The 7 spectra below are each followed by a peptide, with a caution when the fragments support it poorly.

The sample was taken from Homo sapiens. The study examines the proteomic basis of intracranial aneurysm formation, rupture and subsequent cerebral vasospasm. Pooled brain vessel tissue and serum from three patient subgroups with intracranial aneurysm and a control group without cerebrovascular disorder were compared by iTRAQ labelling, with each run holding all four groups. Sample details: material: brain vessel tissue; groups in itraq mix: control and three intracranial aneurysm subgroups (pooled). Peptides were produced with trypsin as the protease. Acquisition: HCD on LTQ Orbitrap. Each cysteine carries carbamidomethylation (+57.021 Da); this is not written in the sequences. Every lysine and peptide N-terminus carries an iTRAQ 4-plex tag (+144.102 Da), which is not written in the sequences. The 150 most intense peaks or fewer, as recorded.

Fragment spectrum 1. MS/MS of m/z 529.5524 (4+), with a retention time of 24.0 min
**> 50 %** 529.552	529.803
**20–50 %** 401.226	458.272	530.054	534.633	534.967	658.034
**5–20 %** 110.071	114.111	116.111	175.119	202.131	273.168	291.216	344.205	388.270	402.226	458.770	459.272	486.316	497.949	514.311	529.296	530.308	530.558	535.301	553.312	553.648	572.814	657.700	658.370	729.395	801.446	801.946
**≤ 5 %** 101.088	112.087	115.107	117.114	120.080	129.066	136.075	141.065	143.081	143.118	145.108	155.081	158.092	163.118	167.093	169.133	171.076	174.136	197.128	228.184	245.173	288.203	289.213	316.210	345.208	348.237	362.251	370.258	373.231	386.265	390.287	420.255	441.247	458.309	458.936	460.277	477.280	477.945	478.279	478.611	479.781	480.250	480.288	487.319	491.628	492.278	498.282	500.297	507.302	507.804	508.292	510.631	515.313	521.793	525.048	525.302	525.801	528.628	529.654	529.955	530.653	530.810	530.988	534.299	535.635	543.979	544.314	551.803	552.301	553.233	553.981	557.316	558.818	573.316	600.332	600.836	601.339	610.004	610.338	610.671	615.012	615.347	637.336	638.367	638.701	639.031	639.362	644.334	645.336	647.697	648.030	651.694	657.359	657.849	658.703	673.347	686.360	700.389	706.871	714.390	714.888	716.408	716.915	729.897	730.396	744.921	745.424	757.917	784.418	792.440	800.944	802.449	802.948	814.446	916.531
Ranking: {"GAAGIP[Oxidation]GGKGEKGEP[Oxidation]GLR": "moderate, 75%", "something unlisted": "very weak, 25%"}
Fragment annotation:
parent(4+) 13C 529.803
parent(4+) 529.552
parent(4+) 13C2 530.054
b4 401.226
y13(3+) 13C 534.967
y13(3+) 534.633
y4 458.272
parent(4+) 13C3 530.308
y13(2+) 801.446
tag reporter 116.111
b3 344.205
y13(3+) 13C2 535.301
y13(2+) 13C 801.946
tag reporter 114.111
b5 514.311
a5 486.316
b14(3+) 553.312
b14(3+) 13C 553.648
y1 175.119
b4 13C 402.226
b1 202.131
b2 273.168
tag reporter 115.107
tag ion 145.108
b16(3+) 610.004
b16(3+) 13C 610.338
y13(3+) 13C3 535.635
y6 644.334
y13(2+) 13C2 802.449
a2 245.173
a3 316.210
tag reporter 117.114
y12(2+) 13C 745.424
y12(2+) 744.921
a1 174.136
parent-18(4+) 13C 525.302
y11(3+) 477.945
int(P[Oxidation]GGK) 500.297
b17(3+) 647.697
parent-18(4+) 525.048
y1-17 158.092
int(P[Oxidation]GGKGE) 686.360
int(AA) 143.081
b16(3+) 13C2 610.671
b11(2+) 600.332
a4 373.231
b5 13C 515.313
a5 13C 487.319
y2 288.203
y11(3+) 13C 478.279
y16(3+) 13C 615.347
y4-17 441.247
y9(2+) 551.803
b14(3+) 13C2 553.981
y9(2+) 13C 552.301
immonium R-17 112.087
y7 916.531
y10(3+) 458.936
int(P[Oxidation]G) 171.076
b9(2+) 507.302
b17(3+) 13C 648.030
b3 13C 345.208
b9(2+) 13C 507.804
y13(2+) 13C3 802.948
y11(2+) 13C 716.915
b11(2+) 13C 600.836
b11(2+) 13C2 601.339
y6 13C 645.336
int(AG) 129.066
int(P[Oxidation]GGKG) 557.316
y13-18(2+) 792.440
y11(2+) 716.408
y11(3+) 13C2 478.611
y16(3+) 615.012

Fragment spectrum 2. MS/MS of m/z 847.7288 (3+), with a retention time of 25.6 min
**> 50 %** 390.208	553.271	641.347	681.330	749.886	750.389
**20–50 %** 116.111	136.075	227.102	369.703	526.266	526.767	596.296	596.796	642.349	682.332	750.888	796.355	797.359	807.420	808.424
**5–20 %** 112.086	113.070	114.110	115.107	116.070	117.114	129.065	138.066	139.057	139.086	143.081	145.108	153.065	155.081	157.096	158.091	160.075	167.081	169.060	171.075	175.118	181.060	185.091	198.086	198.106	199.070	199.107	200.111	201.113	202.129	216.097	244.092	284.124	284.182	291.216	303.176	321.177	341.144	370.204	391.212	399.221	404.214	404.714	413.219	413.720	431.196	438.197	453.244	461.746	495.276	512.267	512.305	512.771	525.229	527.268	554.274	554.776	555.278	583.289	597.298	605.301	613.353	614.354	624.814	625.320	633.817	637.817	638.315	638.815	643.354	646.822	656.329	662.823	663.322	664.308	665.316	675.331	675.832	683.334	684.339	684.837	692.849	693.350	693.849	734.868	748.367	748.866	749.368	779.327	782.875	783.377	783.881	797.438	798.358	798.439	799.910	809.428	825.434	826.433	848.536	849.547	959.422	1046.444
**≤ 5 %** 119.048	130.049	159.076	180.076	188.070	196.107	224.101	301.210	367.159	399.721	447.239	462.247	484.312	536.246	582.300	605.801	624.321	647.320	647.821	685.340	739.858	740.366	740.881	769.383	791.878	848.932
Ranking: {"RPGGEPSPEGTTGQSYN[Deamidated]QYSQR": "very strong, 99%"}
Molecular formula: C103[13C]3H161N32[15N]O40 | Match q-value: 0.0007
Fragment annotation:
y5 681.330
b5 641.347
y4 553.271
y3 390.208
b7-18 807.420
y6 796.355
y5 13C 682.332
tag reporter 116.111
int(EP) 227.102
y6 13C 797.359
b5 13C 642.349
b11-18(2+) 596.296
immonium Y 136.075
b6(2+) 369.703
b9(2+) 526.266
b11-18(2+) 13C 596.796
b7-18 13C 808.424
b9(2+) 13C 526.767
tag reporter 114.110
tag reporter 115.107
y1 175.118
y5-17 664.308
b14(2+) 13C 748.866
y4 13C 554.274
a7 797.438
b6(2+) 13C 370.204
b7 825.434
b7-18(2+) 404.214
a5 613.353
y5-18 663.322
int(EP-28) 199.107
int(GEP) 284.124
b4 512.305
b5(2+) 321.177
b14(2+) 13C2 749.368
y3 13C 391.212
tag reporter 117.114
b13-18(2+) 13C 675.832
int(PS) 185.091
b7 13C 826.433
int(PS-18) 167.081
b14(2+) 748.367
b11-18(2+) 13C2 597.298
b13(2+) 684.339
y5 13C2 683.334
b7-18(2+) 13C 404.714
b11(2+) 605.301
b9(2+) 13C2 527.268
a7 13C 798.439
b7(2+) 413.219
b7(2+) 13C 413.720
int(PGGE) 341.144
b8(2+) 461.746
b13-18(2+) 675.331
y2 303.176
int(PG) 155.081
b15-18(2+) 13C 783.377
int(PGGEPS) 525.229
b7-18 13C2 809.428
b12-18(2+) 646.822
b15-18(2+) 782.875
y6-17 779.327
y1-17 158.091
b4-17 495.276
y8 1046.444
int(QS-18) 198.086
int(PS-28) 157.096
b15-18(2+) 13C2 783.881
b13(2+) 13C 684.837
a5 13C 614.354
int(N[Deamidated]Q) 244.092
y5-17 13C 665.316
int(QS) 216.097
y7 959.422
int(PGGEP) 438.197
y6 13C2 798.358
immonium R-17 112.086
b5 13C2 643.354
tag ion 145.108
y4-17 536.246
b5-17 624.321
int(GT) 159.076
b14-17(2+) 739.858
a4 484.312
b12-18(2+) 13C2 647.821
b8(2+) 13C 462.247
b15(2+) 791.878
b14-17(2+) 13C 740.366
b1 301.210
b11(2+) 13C 605.801
b13(2+) 13C2 685.340
b12-18(2+) 13C 647.320

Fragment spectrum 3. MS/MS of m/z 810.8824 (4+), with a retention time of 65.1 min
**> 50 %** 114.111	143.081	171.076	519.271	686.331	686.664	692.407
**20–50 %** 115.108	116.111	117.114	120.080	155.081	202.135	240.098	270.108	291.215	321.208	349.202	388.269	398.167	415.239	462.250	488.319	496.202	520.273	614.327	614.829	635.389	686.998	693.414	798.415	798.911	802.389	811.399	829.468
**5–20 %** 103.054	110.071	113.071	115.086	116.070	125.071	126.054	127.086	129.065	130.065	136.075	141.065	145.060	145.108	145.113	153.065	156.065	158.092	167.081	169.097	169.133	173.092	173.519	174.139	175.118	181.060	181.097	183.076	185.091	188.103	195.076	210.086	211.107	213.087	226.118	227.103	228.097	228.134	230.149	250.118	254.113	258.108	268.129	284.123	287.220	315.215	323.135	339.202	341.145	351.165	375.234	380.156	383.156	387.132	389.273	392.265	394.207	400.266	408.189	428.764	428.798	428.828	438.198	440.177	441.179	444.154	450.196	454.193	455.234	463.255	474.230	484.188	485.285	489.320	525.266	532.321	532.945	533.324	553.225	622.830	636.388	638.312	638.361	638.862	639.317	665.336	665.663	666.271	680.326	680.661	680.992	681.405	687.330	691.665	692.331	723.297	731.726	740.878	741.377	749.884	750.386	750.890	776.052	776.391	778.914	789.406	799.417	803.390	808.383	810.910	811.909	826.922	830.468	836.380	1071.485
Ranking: {"GFP[Oxidation]GP[Oxidation]P[Oxidation]GPDGLP[Oxidation]GSM[Oxidation]GPP[Oxidation]GTPSVDHGFLVTR": "weak, 40%", "GFP[Oxidation]GP[Oxidation]P[Oxidation]GP[Oxidation]DGLP[Oxidation]GSMGPP[Oxidation]GTPSVDHGFLVTR": "very weak, 25%", "something unlisted": "very weak, 35%"}
The site of the modification is ambiguous.
Fragment annotation (best match):
b4 519.271
tag reporter 114.111
y6 692.407
y20(3+) 13C 686.664
y20(3+) 686.331
tag reporter 115.108
tag reporter 116.111
y20(3+) 13C2 686.998
a2 321.208
y7 829.468
y15(2+) 13C 798.911
b4 13C 520.273
y4 488.319
int(P[Oxidation]P[Oxidation]GPD) 496.202
y15(2+) 798.415
y11(2+) 614.327
b3 462.250
y6 13C 693.414
int(P[Oxidation]GS-18) 240.098
tag reporter 117.114
y5 635.389
int(GPD) 270.108
y11(2+) 13C 614.829
b7 802.389
b2 349.202
y7(2+) 415.239
immonium F 120.080
y3 375.234
y1 175.118
immonium H 110.071
y14(2+) 749.884
int(P[Oxidation]GPD) 383.156
int(GP[Oxidation]P[Oxidation]G) 341.145
int(P[Oxidation]GPDG) 440.177
y7 13C 830.468
tag ion 145.108
a1 174.139
y14(2+) 13C 750.386
int(P[Oxidation]GP) 268.129
b7 13C 803.390
int(P[Oxidation]GP[Oxidation]) 284.123
y15(2+) 13C2 799.417
int(P[Oxidation]GP[Oxidation]P[Oxidation]G) 454.193
int(P[Oxidation]GS) 258.108
y4 13C 489.320
y20(3+) 13C3 687.330
y15-18(2+) 789.406
int(P[Oxidation]P[Oxidation]GPDG) 553.225
b3 13C 463.255
y14(2+) 13C2 750.890
y16(2+) 826.922
y1-17 158.092
y14-17(2+) 741.377
y14-18(2+) 740.878
b10 1071.485
y5 13C 636.388
int(P[Oxidation]GPDG) 13C 441.179

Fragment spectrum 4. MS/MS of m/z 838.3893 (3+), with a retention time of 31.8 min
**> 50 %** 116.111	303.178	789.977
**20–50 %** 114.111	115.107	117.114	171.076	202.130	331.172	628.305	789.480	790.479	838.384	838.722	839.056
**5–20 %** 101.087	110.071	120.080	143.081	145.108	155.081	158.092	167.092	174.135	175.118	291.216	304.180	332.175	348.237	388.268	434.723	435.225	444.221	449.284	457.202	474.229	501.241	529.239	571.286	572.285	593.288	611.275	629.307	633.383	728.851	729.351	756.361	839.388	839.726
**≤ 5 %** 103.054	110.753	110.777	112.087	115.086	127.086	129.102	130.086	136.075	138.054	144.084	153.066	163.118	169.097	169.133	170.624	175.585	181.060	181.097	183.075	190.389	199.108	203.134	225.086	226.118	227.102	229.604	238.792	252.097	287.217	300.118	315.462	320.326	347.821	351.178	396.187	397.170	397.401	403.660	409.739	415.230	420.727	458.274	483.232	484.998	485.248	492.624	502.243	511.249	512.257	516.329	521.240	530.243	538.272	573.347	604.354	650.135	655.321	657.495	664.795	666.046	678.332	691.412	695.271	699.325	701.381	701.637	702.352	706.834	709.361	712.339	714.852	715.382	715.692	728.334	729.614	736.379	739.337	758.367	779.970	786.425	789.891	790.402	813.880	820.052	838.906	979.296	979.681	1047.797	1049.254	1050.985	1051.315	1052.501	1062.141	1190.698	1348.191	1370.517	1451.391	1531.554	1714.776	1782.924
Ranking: {"GEP[Oxidation]GPGGRP[Oxidation]GFP[Oxidation]GTP[Oxidation]GMQGPP[Oxidation]GER": "weak, 55%", "GEP[Oxidation]GPGGRP[Oxidation]GFP[Oxidation]GTPGM[Oxidation]QGPP[Oxidation]GER": "very weak, 10%", "GEP[Oxidation]GP[Oxidation]GGRPGFP[Oxidation]GTP[Oxidation]GMQGPP[Oxidation]GER": "very weak, 5%", "something unlisted": "very weak, 30%"}
The site of the modification is ambiguous.
Fragment annotation (best match):
tag reporter 116.111
a2 303.178
tag reporter 115.107
b1 202.130
b2 331.172
tag reporter 114.111
parent(3+) 13C 838.722
int(P[Oxidation]G) 171.076
y6 628.305
parent(3+) 838.384
tag reporter 117.114
parent(3+) 13C2 839.056
parent(3+) 13C3 839.388
int(P[Oxidation]G-28) 143.081
a1 174.135
b4 501.241
y5 571.286
b3 444.221
y4 474.229
tag ion 145.108
y1 175.118
y4-17 457.202
y6 13C 629.307
b14(2+) 728.851
b14(2+) 13C 729.351
b8(2+) 434.723
a2 13C 304.180
y6-17 611.275
y7 756.361
y1-17 158.092
y5 13C 572.285
b11(2+) 593.288
b2 13C 332.175
immonium F 120.080
int(GP) 155.081
b8(2+) 13C 435.225
y10(2+) 529.239
int(EP[Oxidation]GP) 397.170
b13(2+) 678.332
b6 655.321
int(EP[Oxidation]G) 300.118
y7-17 739.337
int(GP-28) 127.086
int(P[Oxidation]G-28) 13C 144.084
b1 13C 203.134
int(P[Oxidation]GPGGR) 538.272
y3(2+) 181.097
b4 13C 502.243
immonium R-17 112.087
b10-17(2+) 511.249
y22(3+) 728.334
y13(2+) 664.795
int(QGPP[Oxidation]) 396.187
b7 712.339
b16(2+) 813.880
b4-18 483.232

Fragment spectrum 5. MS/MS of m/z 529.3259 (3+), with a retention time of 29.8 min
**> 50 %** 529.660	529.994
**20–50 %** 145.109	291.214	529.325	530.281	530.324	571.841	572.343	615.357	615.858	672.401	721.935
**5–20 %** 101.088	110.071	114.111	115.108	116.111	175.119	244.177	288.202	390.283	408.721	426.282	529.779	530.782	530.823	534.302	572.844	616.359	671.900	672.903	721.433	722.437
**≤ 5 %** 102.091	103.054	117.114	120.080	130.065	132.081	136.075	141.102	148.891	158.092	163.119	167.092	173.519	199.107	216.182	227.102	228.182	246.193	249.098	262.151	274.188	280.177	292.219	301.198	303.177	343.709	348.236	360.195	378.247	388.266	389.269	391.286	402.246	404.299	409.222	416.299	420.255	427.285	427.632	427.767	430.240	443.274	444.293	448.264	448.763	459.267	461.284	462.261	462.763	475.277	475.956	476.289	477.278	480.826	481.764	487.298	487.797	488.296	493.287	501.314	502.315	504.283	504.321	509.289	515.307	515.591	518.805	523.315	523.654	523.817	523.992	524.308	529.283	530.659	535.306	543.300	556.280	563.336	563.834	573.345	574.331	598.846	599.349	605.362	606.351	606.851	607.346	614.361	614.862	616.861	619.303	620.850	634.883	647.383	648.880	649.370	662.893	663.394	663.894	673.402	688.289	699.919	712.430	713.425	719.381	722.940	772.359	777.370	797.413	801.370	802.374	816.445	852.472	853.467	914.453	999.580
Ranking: {"VLSPAD[Dehydrated]KTNVK": "strong, 85%", "something unlisted": "very weak, 15%"}
Molecular formula: C63[13C]9H124N17[15N]3O19 | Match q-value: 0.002
Fragment annotation:
parent(3+) 529.325
y1 291.214
y8(2+) 13C 572.343
y9(2+) 13C 615.858
y8(2+) 571.841
tag ion 145.109
y9(2+) 615.357
y10(2+) 671.900
y8(2+) 13C2 572.844
b3-18 426.282
tag reporter 114.111
tag reporter 116.111
y9(2+) 13C2 616.359
y2 390.283
tag reporter 115.108
b1 244.177
y7(2+) 523.315
y3 504.321
y1 13C 292.219
a1 216.182
y9(2+) 13C3 616.861
y6(2+) 487.797
y8(2+) 13C3 573.345
int(KTN) 488.296
b3-18 13C 427.285
y9-18(2+) 606.351
y9-18(2+) 13C 606.851
y7(2+) 13C 523.817
b9(2+) 598.846
b9(2+) 13C 599.349
y3-17 487.298
y1-17 274.188
b3 444.293
y2 13C 391.286
y10-18(2+) 662.893
tag reporter 117.114
a3 416.299

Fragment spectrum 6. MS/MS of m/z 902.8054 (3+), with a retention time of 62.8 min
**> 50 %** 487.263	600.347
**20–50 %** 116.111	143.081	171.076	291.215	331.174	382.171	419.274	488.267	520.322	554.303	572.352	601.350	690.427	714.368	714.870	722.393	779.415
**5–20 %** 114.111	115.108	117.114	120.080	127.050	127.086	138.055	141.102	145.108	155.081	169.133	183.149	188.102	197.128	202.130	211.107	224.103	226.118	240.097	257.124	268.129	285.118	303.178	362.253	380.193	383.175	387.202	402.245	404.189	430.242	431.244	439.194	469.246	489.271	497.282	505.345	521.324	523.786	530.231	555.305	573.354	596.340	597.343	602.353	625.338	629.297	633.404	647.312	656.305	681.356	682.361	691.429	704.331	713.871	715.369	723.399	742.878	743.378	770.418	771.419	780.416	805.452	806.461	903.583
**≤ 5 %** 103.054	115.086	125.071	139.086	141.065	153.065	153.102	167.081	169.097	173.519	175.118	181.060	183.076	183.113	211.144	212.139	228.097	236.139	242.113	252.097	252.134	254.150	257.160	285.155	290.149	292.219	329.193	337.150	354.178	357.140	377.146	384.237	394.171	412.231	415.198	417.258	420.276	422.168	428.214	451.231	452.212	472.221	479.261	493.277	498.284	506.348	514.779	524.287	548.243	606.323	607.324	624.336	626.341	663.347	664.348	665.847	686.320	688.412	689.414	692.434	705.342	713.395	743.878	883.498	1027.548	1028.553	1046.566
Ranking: {"GEVGLP[Oxidation]GLSGPVGPP[Oxidation]GNP[Oxidation]GANGLTGAK": "very weak, 35%", "something unlisted": "moderate, 65%"}
Fragment annotation:
b4 487.263
b5 600.347
y6 690.427
b4 13C 488.267
y4 520.322
b5 13C 601.350
y1 291.215
y3 419.274
a5 572.352
tag reporter 116.111
int(PP[Oxidation]GN) 382.171
b2 331.174
b3 430.242
tag reporter 114.111
y6 13C 691.429
int(P[Oxidation]GN) 285.118
y14(2+) 713.871
b7 770.418
a5 13C 573.354
a2 303.178
int(GPP[Oxidation]) 268.129
y4 13C 521.324
a3 402.245
y2 362.253
b3 13C 431.244
b5 13C2 602.353
b1 202.130
y5 633.404
b4 13C2 489.271
int(PP[Oxidation]GN) 13C 383.175
tag reporter 115.108
int(SGP-18) 224.103
tag reporter 117.114
b7 13C 771.419
tag ion 145.108
y1 13C 292.219
b3-18 412.231
int(NGL) 285.155
int(SGP) 242.113
y10-17(2+) 514.779
int(GPV) 254.150
y3 13C 420.276
b10 1027.548
int(P[Oxidation]GLSG) 428.214
b8 883.498
b10 13C 1028.553
b6 713.395
y6 13C2 692.434

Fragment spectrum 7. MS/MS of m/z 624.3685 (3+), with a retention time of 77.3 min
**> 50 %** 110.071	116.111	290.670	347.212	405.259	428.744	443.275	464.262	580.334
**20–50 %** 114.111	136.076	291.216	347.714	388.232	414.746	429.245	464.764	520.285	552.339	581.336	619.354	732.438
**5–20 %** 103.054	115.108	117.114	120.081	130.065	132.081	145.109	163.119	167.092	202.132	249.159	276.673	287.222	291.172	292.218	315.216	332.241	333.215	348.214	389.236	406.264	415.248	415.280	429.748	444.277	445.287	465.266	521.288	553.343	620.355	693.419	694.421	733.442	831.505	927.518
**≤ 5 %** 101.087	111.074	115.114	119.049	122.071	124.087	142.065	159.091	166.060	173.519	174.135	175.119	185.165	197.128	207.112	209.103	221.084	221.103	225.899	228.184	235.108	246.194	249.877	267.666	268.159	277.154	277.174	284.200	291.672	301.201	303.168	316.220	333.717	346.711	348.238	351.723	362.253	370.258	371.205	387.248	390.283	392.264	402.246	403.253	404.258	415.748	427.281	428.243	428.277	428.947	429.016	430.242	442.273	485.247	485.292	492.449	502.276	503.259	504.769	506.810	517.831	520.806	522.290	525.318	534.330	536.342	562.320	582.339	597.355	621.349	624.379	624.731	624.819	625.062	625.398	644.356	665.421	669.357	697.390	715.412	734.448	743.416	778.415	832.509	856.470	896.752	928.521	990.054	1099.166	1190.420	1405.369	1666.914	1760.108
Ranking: {"GLQHLYALVLVN[Deamidated]NK": "very strong, 99%"}
Molecular formula: C81[13C]6H143N21[15N]2O22 | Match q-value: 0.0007
Fragment annotation:
y2 405.259
b5(2+) 347.212
b4 580.334
b3 443.275
b6(2+) 428.744
b4(2+) 290.670
b7(2+) 464.262
immonium H 110.071
tag reporter 116.111
y3 520.285
y1 291.216
y4 619.354
b6(2+) 13C 429.245
y5 732.438
y2-17 388.232
b5(2+) 13C 347.714
b7(2+) 13C 464.764
immonium Y 136.076
tag reporter 114.111
a4 552.339
b4 13C 581.336
y2 13C 406.264
tag reporter 115.108
b5 693.419
b4(2+) 13C 291.172
b3 13C 444.277
tag reporter 117.114
y5 13C 733.442
b2 315.216
tag ion 145.109
y4 13C 620.355
a3 415.280
b1 202.132
b7(2+) 13C2 465.266
y6 831.505
y3 13C 521.288
y2-17 13C 389.236
b5 13C 694.421
a4 13C 553.343
b6(2+) 13C2 429.748
int(LY-28) 249.159
b5(2+) 13C2 348.214
b7 927.518
y1 13C 292.218
a2 287.222
y3-17 503.259
y3-18 502.276
b4 13C2 582.339
int(LY) 277.154
b4-18 562.320
y5 13C2 734.448
a1 174.135
int(YA-28) 207.112
y2-18 387.248
y5-17 715.412
a5 665.421
int(YA) 235.108
b8(2+) 520.806
y6 13C 832.509
y3 13C2 522.290
b2 13C 316.220
b4(2+) 13C2 291.672
tag reporter 115.114
immonium H 13C 111.074
b7 13C 928.521